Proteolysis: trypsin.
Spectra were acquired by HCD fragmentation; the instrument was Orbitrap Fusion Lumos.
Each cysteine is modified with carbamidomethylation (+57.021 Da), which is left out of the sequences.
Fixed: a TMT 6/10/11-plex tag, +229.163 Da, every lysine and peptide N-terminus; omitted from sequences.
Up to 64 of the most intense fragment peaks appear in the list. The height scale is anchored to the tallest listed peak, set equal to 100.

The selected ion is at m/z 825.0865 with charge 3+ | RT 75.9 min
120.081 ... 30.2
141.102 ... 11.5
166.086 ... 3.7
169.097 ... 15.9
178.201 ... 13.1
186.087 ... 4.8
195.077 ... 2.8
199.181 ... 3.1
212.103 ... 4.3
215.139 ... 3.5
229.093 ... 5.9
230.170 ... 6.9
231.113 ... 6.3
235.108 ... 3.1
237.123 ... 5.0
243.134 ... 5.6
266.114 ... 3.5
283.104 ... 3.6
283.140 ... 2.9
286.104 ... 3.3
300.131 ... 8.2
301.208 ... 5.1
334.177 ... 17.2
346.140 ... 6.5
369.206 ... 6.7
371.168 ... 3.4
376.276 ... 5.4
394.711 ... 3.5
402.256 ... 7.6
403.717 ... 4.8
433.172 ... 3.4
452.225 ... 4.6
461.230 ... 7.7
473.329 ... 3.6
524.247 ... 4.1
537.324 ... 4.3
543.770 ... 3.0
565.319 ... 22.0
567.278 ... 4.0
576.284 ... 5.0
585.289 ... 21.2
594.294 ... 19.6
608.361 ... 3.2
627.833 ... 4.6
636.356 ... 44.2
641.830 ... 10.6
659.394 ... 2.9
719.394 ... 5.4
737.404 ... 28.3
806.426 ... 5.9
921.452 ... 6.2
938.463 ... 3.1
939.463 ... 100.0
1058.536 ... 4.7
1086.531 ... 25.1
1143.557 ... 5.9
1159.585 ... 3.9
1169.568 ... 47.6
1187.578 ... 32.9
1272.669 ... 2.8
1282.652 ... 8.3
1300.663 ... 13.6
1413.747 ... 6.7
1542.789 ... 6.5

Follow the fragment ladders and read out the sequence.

With a charge of 3+, the precursor at m/z 825.0865 amounts to 2472.238 Da as a neutral molecule.

y series | from C-terminus | start H2O + H+ (19.018):
y1 166.086: +147.068 = F
y2 237.123: +71.037 = A
y3 334.177: +97.054 = P
Whole peptide (MH+) minus the last y ion: 2139.07 = a gap, left open

The b-ion series, read from the N-terminus, with a start of 1.007 (one proton):
b1 301.208: +300.201 = A with the terminal +229.16
b2 402.256: +101.048 = T
b3 565.319: +163.063 = Y
b4 636.356: +71.037 = A
b5 737.404: +101.048 = T
b7 939.463: +202.059 = a mass that would fit A + M, or D + S
b8 1086.531: +147.068 = F
b9 1187.578: +101.047 = T
b10 1300.663: +113.085 = L/I
b11 1413.747: +113.084 = L/I
b12 1542.789: +129.042 = E

Given the precursor mass, the b ion at 1542.789 and the y ion at 334.177 break bonds that are 597.29 apart: a gap, left open

What the steps support is ATYAT<202.059>FTLLE<597.29>PAF; they leave the rest open. L = Leu or Ile.

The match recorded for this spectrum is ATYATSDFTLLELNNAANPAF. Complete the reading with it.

202.059 Da is SD, whose residues add up to 202.059.
597.29 Da is LNNAAN, whose residues add up to 597.287.
Its calculated mass is 2472.238 Da, and the precursor gives 2472.238.

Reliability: 99%
Fragment matches:
| m/z | ion |
|---|---|
| 120.081 | F immonium |
| 141.102 | internal PA-CO |
| 166.086 | y(1) |
| 169.097 | internal PA |
| 186.087 | internal NA |
| 212.103 | internal NP |
| 215.139 | internal TL |
| 229.093 | internal NN |
| 230.170 | whole tag |
| 235.108 | internal YA |
| 237.123 | y(2) |
| 243.134 | internal LE |
| 283.140 | internal ANP |
| 300.131 | internal NNA |
| 301.208 | b(1) |
| 334.177 | y(3) |
| 371.168 | internal NNAA |
| 402.256 | b(2) |
| 537.324 | a(3) |
| 565.319 | b(3) |
| 608.361 | a(4) |
| 636.356 | b(4) |
| 719.394 | b(5)-H2O |
| 737.404 | b(5) |
| 806.426 | b(6)-H2O |
| 921.452 | b(7)-H2O |
| 939.463 | b(7) |
| 1058.536 | a(8) |
| 1086.531 | b(8) |
| 1159.585 | a(9) |
| 1169.568 | b(9)-H2O |
| 1187.578 | b(9) |
| 1272.669 | a(10) |
| 1282.652 | b(10)-H2O |
| 1300.663 | b(10) |
| 1413.747 | b(11) |
| 1542.789 | b(12) |